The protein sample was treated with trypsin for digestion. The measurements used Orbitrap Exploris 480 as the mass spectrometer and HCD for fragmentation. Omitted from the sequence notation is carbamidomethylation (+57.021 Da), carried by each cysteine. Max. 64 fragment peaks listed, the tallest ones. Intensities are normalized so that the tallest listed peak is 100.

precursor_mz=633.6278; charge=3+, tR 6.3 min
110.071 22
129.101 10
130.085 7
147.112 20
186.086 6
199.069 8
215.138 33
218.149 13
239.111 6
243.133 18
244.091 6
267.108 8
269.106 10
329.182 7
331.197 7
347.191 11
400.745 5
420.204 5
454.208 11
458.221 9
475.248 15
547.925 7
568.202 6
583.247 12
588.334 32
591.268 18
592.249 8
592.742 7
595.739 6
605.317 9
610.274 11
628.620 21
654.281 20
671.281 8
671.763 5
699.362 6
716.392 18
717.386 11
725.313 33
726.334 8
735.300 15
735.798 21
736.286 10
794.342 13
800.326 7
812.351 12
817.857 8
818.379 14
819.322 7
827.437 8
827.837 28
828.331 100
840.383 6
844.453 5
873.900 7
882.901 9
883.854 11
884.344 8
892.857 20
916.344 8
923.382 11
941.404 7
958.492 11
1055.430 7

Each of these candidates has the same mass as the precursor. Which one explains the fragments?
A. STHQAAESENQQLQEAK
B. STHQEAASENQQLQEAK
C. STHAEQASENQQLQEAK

STHQEAASENQQLQEAK (B). Matched b and y fragment ions: 14 for A, 16 for B and 14 for C.

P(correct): 99%
Fragment annotation:
147.112 → y1 +K
218.149 → y2 +A
347.191 → y3 +E
475.248 → y4 +Q
588.334 → y5 +L
716.392 → y6 +Q
844.453 → y7 +Q
958.492 → y8 +N
454.208 → b4
583.247 → b5 +E
654.281 → b6 +A
725.313 → b7 +A
812.351 → b8 +S
941.404 → b9 +E
1055.430 → b10 +N
592.249 → b11++ +Q
129.101 → y1-H2O
130.085 → y1-NH3
329.182 → y3-H2O
458.221 → y4-NH3
699.362 → y6-NH3
794.342 → b8-H2O
923.382 → b9-H2O
110.071 → immonium H